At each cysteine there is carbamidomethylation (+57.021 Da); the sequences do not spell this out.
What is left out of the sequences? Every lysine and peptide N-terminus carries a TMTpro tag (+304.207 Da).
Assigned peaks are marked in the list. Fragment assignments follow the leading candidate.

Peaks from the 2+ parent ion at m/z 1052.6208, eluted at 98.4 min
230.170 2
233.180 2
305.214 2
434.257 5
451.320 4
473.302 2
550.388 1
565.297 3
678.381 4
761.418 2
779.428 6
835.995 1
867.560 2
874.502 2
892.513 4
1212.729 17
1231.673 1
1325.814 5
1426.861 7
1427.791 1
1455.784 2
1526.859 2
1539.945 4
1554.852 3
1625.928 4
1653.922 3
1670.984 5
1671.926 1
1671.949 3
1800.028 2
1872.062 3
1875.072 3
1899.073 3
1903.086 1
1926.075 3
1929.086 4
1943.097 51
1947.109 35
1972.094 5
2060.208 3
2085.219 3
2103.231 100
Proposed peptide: no confident match

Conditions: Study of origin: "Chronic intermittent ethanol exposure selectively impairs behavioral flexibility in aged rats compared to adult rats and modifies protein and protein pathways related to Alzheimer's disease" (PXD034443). The sample material stems from Rattus norvegicus. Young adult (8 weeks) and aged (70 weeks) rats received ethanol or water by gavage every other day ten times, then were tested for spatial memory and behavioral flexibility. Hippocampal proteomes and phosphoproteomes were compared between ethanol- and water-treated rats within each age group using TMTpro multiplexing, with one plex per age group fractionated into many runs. Sample details: material: hippocampus; time: aged (70 weeks old at start); tmt mix: ethanol gavage and water gavage rats; fraction: 19. Cleavage enzyme: trypsin. Instrument: Q Exactive HF.